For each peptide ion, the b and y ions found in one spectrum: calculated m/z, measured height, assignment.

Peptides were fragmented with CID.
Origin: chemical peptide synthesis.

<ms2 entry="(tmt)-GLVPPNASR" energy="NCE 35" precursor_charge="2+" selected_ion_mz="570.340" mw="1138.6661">
<x>175.119 287.192 333.188 400.276 447.231 499.344 544.284 596.397 641.337 740.405 807.493 853.489 878.530 965.562</x>
<ab>30 110 20 440 10 999 40 20 819 210 60 60 60 90</ab>
<annotation>"y1" "b1" "y3" "b2" "y4" "b3" "y5" "b4" "y6" "y7" "b6" "y8" "b7" "b8"</annotation>
</ms2>

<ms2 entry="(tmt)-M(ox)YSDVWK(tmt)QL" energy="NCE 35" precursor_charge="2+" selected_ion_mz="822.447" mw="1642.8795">
<x>260.160 377.206 540.269 617.418 627.301 634.348 692.870 742.328 756.900 803.498 841.396 902.566 1017.593 1027.476 1104.625 1267.688 1384.734</x>
<ab>10 100 60 250 30 20 649 569 460 310 140 999 110 90 160 250 20</ab>
<annotation>"y2" "b1" "b2" "y3" "b3" "y8++" "b7++" "b4" "b8++" "y4" "b5" "y5" "y6" "b6" "y7" "y8" "b7"</annotation>
</ms2>

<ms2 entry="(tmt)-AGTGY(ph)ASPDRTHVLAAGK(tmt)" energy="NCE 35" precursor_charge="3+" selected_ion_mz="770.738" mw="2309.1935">
<x>288.189 301.207 358.229 376.276 433.297 459.276 462.795 504.334 513.319 516.298 575.371 591.369 643.292 648.883 688.456 693.816 697.409 740.925 759.328 762.346 776.444 787.524 811.880 830.365 868.422 897.959 903.940 917.397 924.583 926.469 939.459 967.970 976.993 1005.504 1014.450 1025.630 1129.476 1181.732</x>
<ab>10 60 40 80 180 50 20 260 20 30 330 759 140 60 529 40 200 50 999 40 40 220 370 80 300 30 230 70 200 110 170 60 50 160 50 150 300 20</ab>
<annotation>"y4++" "b1" "b2" "y1" "y2" "b3" "y7++" "y3" "y8++" "b4" "y4" "y9++" "b10++" "y10++" "y5" "b11++" "y11++" "y12++" "b5" "b12++" "y13++" "y6" "b13++" "b6" "b14++" "y14++" "b15++" "b7" "y7" "y15++" "b16++" "b17++" "y16++" "y17++" "b8" "y8" "b9" "y9"</annotation>
</ms2>

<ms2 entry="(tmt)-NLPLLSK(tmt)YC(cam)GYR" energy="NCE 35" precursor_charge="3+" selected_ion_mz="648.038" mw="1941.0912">
<x>338.182 344.213 395.204 457.297 538.281 554.350 555.234 581.797 612.908 638.339 667.434 694.439 718.298 743.408 774.455 780.518 799.950 802.965 867.550 884.497 1075.556 1162.588 1275.672 1485.809</x>
<ab>20 300 30 390 80 40 80 140 509 140 160 250 80 999 210 90 320 250 20 300 20 30 20 10</ab>
<annotation>"y2" "b1" "y3" "b2" "y6++" "b3" "y4" "y7++" "b7++" "y8++" "b4" "b8++" "y5" "y10++" "b9++" "b5" "y11++" "b10++" "b6" "b11++" "y6" "y7" "y8" "y10"</annotation>
</ms2>

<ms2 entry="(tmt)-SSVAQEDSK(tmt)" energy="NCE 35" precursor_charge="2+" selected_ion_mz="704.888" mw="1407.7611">
<x>317.202 376.276 404.234 463.308 503.303 546.790 574.340 578.335 831.441 835.436 906.473 946.468 1005.541 1033.500 1092.573</x>
<ab>60 100 110 999 200 30 170 120 170 100 330 879 60 40 130</ab>
<annotation>"b1" "y1" "b2" "y2" "b3" "y8++" "b4" "y3" "b6" "y5" "y6" "b7" "y7" "b8" "y8"</annotation>
</ms2>

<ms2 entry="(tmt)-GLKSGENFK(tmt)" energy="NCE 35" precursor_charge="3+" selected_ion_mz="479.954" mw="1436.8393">
<x>262.176 264.689 287.192 308.205 319.197 336.716 376.276 383.718 400.276 401.237 412.229 455.745 458.258 519.793 523.344 528.371 531.793 576.335 615.403 637.387 672.424 766.430 801.467 823.451 910.483</x>
<ab>40 10 40 40 30 40 999 120 320 470 20 30 200 20 879 240 110 20 40 430 40 30 90 40 30</ab>
<annotation>"y2++" "b3++" "b1" "b4++" "y3++" "b5++" "y1" "y4++" "b2" "b6++" "y5++" "y6++" "b7++" "y7++" "y2" "b3" "b8++" "y8++" "b4" "y3" "b5" "y4" "b6" "y5" "y6"</annotation>
</ms2>

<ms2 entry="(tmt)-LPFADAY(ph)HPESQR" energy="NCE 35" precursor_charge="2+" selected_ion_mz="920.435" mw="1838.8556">
<x>303.178 343.254 377.186 390.210 440.307 519.252 534.219 587.375 591.732 612.786 616.305 627.251 658.413 661.313 700.785 725.834 749.312 753.364 769.350 773.440 833.379 844.477 996.393 1067.431 1087.506 1182.458 1224.565 1253.495 1321.618 1400.563 1450.661 1497.616 1537.693 1665.751</x>
<ab>20 559 70 190 40 40 30 130 20 20 340 40 170 20 110 50 400 140 20 999 130 150 100 829 110 150 270 130 20 180 150 949 10 100</ab>
<annotation>"y2" "b1" "y6++" "y3" "b2" "y4" "y8++" "b3" "y9++" "b8++" "y5" "y10++" "b4" "b9++" "y11++" "b10++" "y12++" "y6" "b11++" "b5" "b12++" "b6" "y7" "y8" "b7" "y9" "b8" "y10" "b9" "y11" "b10" "y12" "b11" "b12"</annotation>
</ms2>

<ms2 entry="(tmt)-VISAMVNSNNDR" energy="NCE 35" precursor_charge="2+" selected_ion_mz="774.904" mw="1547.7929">
<x>290.146 329.239 360.157 404.189 442.323 475.211 510.730 518.232 529.355 554.246 600.392 605.264 610.788 719.307 731.432 818.375 830.501 944.544 949.416 1020.453 1031.576 1107.485 1145.619 1220.569 1259.661 1374.688</x>
<ab>10 519 20 40 350 10 10 20 340 30 450 170 20 250 769 250 450 300 310 340 80 849 80 999 30 609</ab>
<annotation>"y2" "b1" "y6++" "y3" "b2" "y8++" "y9++" "y4" "b3" "y10++" "b4" "y5" "y11++" "y6" "b5" "y7" "b6" "b7" "y8" "y9" "b8" "y10" "b9" "y11" "b10" "b11"</annotation>
</ms2>